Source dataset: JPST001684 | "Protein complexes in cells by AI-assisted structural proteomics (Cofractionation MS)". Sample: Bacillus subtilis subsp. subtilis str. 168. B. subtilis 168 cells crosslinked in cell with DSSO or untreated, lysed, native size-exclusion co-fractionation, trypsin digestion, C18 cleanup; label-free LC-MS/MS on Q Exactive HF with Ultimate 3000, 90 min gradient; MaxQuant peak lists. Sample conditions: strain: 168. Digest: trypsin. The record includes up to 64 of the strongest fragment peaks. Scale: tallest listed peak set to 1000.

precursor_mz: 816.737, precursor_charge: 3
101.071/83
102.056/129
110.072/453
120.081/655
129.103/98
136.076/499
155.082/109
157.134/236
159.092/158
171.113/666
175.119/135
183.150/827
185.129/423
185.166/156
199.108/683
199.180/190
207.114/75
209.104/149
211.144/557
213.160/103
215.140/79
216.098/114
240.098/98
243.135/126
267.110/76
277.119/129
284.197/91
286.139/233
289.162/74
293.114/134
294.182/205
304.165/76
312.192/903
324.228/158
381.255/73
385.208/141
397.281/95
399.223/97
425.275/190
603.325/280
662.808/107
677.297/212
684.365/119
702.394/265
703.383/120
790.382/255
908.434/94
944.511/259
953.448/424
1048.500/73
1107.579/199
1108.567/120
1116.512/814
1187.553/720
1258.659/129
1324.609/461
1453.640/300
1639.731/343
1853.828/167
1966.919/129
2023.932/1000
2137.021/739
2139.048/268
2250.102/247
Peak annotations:
m/z 175.119: y1 +R
m/z 289.162: y2 +N
m/z 677.297: y5 +N(-nh3)YQ
m/z 790.382: y6 +L
m/z 953.448: y7 +Y
m/z 1116.512: y8 +Y
m/z 1187.553: y9 +A
m/z 1324.609: y10 +H
m/z 662.808: y10++
m/z 1453.640: y11 +E
m/z 1639.731: y12 +W
m/z 1853.828: y14 +DV
m/z 1966.919: y15 +L
m/z 2023.932: y16 +G
m/z 2137.021: y17 +L
m/z 2250.102: y18 +I
m/z 199.108: b2 +TP
m/z 312.192: b3 +I
m/z 425.275: b4 +L
m/z 294.182: b3-H2O
m/z 171.113: a2
m/z 284.197: a3
m/z 397.281: a4
m/z 183.150: int PI-CO
m/z 209.104: int HA
m/z 211.144: int PI
m/z 267.110: int EH
m/z 286.139: int GLD
m/z 324.228: int PIL
m/z 385.208: int GLDV
m/z 399.223: int LGLD
m/z 101.071: Q immonium
m/z 102.056: E immonium
m/z 110.072: H immonium
m/z 136.076: Y immonium
m/z 159.092: W immonium
Best candidate: TPILGLDVWEHAYYLN(-nh3)YQNR (weak, 55%); or TPILGLDVWEHAYYLNYQ(-nh3)NR (very weak, 15%); or TPILGLDVWEHAYYLNYQN(-nh3)R (very weak, 5%)
Too few site-determining ions to place the modification firmly.
Neutral mass: 2447.189 Da